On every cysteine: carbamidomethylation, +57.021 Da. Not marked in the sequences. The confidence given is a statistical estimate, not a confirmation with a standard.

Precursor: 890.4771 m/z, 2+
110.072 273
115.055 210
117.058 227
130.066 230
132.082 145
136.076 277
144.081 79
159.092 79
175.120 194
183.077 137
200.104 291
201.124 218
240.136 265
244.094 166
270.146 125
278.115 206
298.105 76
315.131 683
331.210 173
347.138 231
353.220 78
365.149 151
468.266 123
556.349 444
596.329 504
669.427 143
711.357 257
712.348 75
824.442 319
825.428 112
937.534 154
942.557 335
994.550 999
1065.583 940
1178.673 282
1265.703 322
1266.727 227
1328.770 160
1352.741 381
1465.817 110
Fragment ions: [(175.120, "y1"), (331.210, "y3"), (468.266, "y4"), (596.329, "y5"), (711.357, "y6"), (824.442, "y7"), (937.534, "y8"), (994.550, "y9"), (1065.583, "y10"), (1178.673, "y11"), (1265.703, "y12"), (1352.741, "y13"), (1465.817, "y14"), (200.104, "b2"), (315.131, "b3"), (183.077, "b2-NH3"), (298.105, "b3-NH3"), (201.124, "internal LS"), (244.094, "internal QD"), (110.072, "immonium H")]
Best hit: AQDLSSLAGLLDQHGVR (99%)
Theoretical neutral mass: 1778.9275 Da; Mass error: +6.8 ppm; Explained intensity: 63%; Backbone bonds with an ion: 14 of 16; Protein match: Prostamide/prostaglandin F synthase (PRXL2B, Q8TBF2); Position in protein: 51-67; Taxon: Homo sapiens; Order taken from the database: A1-Q2, G15-V16

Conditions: The specimen is from Homo sapiens. The peptide ions were fragmented by HCD.